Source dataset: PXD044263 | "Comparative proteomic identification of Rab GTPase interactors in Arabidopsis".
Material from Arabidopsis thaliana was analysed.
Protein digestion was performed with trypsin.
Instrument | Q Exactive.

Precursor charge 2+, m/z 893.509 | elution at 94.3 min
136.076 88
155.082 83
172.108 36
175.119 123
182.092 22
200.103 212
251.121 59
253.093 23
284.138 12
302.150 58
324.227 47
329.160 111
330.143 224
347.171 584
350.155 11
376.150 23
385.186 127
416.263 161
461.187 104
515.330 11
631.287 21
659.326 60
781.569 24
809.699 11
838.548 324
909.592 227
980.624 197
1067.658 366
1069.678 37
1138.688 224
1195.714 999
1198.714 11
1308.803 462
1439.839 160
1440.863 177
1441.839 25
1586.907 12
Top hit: QAFMLGASAAPLLVALGR
Confidence: secure, 99%
Modified residues: none
Molecular formula: C81H136N22O21S
Calculated monoisotopic mass: 1784.9971 Da
Matched intensity: 85%
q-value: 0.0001
Order not fixed by the main ion series: Q1-A2, P11-L13, A15-G17
Interpreted peaks: 1195.714: y13, 347.171: b3, 1308.803: y14, 1067.658: y11, 838.548: y8, 909.592: y9, 1138.688: y12, 330.143: b3-NH3, 200.103: b2, 980.624: y10, 416.263: y4, 1439.839: y15, 175.119: y1, 329.160: b3-H2O, 461.187: b4-NH3, 324.227: int(PLL), 172.108: a2, 182.092: b2-H2O, 631.287: b6-NH3, 1586.907: y16, 515.330: y5, 350.155: int(AFM)